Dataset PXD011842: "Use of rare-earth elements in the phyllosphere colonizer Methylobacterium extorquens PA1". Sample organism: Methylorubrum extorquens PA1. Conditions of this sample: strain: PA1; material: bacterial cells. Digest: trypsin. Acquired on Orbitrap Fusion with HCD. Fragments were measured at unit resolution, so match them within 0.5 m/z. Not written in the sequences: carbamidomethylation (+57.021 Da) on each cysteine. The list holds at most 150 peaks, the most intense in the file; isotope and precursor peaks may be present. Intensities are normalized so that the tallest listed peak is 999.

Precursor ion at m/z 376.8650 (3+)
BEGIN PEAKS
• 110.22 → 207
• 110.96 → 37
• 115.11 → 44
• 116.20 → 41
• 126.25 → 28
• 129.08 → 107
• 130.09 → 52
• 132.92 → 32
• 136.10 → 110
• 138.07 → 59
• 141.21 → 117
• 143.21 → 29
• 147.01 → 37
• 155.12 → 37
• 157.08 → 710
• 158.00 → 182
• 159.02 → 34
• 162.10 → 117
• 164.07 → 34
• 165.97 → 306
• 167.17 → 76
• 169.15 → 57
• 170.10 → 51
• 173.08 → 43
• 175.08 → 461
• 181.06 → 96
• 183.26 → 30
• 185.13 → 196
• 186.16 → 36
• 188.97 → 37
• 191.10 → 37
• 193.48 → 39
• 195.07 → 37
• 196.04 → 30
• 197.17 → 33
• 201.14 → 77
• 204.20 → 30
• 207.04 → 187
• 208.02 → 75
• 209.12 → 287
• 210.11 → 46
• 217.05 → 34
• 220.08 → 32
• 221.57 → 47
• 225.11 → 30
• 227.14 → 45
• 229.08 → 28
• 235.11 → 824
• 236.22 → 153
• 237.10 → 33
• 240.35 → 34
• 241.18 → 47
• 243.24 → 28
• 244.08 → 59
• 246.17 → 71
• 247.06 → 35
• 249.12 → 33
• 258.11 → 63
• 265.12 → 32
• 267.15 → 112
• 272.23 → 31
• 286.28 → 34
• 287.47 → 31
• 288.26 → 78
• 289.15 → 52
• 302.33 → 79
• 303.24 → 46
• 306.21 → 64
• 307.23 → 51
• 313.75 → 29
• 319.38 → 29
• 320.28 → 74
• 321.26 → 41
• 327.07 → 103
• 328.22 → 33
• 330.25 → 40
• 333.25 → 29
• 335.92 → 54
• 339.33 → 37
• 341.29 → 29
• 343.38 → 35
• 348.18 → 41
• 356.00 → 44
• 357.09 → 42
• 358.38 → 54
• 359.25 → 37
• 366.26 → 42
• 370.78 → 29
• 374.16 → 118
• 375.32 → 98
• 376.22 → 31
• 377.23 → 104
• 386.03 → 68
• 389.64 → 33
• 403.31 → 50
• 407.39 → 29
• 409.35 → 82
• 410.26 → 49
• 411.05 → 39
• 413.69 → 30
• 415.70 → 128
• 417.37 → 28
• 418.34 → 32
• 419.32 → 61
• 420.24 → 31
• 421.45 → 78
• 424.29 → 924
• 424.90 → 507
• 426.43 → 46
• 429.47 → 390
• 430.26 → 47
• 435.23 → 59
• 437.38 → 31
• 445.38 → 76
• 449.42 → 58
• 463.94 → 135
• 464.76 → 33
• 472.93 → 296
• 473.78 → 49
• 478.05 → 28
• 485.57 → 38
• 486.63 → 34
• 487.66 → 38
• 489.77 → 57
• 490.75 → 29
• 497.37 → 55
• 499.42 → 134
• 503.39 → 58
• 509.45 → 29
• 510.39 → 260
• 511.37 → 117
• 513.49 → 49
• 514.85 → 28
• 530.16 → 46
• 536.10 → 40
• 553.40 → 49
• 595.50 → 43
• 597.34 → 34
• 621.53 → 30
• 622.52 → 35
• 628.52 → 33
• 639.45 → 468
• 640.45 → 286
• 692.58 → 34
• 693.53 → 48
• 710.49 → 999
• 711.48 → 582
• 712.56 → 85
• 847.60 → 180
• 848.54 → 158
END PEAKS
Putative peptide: LAPHAETYAR, 99%
Formula: C50H77N15O15
Matched intensity: 39%
Cleavages seen: 7 of 9
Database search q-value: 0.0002
Observed mass: 1127.573 Da
Order not fixed by the main ion series: L1-A2, Y8-A9
Peak labels:
| m/z | ion |
|---|---|
| 175.08 | y1 |
| 409.35 | y3 |
| 510.39 | y4 |
| 639.45 | y5 |
| 710.49 | y6 |
| 847.60 | y7 |
| 424.29 | y7++ |
| 472.93 | y8++ |
| 185.13 | b2 |
| 419.32 | b4 |
| 463.94 | y8-H2O++ |
| 499.42 | y9-H2O++ |
| 157.08 | a2 or y1-H2O |
| 110.22 | immonium H |
| 136.10 | immonium Y |
| 511.37 | y4 M+1 |
| 711.48 | y6 M+1 |